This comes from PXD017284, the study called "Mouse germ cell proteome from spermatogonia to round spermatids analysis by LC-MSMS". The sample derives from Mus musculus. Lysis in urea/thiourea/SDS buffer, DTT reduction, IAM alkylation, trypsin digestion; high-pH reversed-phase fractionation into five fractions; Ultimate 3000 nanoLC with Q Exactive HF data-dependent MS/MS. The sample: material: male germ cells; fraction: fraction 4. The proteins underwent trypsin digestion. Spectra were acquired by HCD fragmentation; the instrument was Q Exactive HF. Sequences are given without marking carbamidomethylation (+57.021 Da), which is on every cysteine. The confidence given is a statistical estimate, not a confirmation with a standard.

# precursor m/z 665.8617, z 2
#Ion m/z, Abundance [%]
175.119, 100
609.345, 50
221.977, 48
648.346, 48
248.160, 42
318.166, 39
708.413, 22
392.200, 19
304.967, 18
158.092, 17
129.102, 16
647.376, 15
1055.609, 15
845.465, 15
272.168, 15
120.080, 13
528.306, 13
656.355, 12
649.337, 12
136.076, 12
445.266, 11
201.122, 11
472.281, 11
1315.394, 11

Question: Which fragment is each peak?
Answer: 158.092 -> y1-NH3 | 175.119 -> y1 | 201.122 -> TV internal | 272.168 -> y2 | 472.281 -> y4 | 528.306 -> y9^2 | 609.345 -> y5 | 708.413 -> y6 | 845.465 -> y7 | 1055.609 -> y9

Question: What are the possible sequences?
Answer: SSTPLHVHTVPR
How sure: confident, 99%

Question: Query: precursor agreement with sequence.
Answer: Calculated m/z: 665.8649; error: -4.9 ppm.

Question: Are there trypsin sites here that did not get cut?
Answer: None.